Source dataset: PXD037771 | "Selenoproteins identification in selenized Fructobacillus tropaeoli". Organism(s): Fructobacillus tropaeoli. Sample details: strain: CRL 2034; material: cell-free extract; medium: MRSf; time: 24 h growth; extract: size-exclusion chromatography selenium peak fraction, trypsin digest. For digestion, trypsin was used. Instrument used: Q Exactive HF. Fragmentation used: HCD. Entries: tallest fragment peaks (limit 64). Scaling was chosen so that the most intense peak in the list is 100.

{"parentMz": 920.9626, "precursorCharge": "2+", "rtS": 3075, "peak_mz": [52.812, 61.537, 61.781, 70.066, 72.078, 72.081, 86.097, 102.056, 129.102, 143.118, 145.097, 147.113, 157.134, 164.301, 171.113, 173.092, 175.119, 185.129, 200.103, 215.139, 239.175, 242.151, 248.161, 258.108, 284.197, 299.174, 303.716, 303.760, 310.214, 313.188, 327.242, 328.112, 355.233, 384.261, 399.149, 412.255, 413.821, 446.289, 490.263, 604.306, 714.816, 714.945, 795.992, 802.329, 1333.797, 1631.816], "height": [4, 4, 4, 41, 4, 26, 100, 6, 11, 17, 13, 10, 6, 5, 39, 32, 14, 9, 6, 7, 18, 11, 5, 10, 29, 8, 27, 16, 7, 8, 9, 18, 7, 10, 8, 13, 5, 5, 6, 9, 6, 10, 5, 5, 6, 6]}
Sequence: VALAGLEQYYENNQTK [90%]
Mods: none
Elemental formula: C81H125N21O28
Calculated monoisotopic mass: 1839.9003 Da
Error: +5.6 ppm
Stretches of unproven order: V1-A2, L6-E11, N13-Q14
Fragment ions: 147.113 -> y1; 248.161 -> y2; 490.263 -> y4; 604.306 -> y5; 171.113 -> b2; 284.197 -> b3; 355.233 -> b4; 412.255 -> b5; 129.102 -> y1-H2O; 143.118 -> a2; 327.242 -> a4; 384.261 -> a5; 157.134 -> int. AL-CO; 185.129 -> int. AL; 242.151 -> int. LAG; 258.108 -> int. EQ; 313.188 -> int. ALAG; 72.081 -> imm(V); 86.097 -> imm(L/I); 102.056 -> imm(E)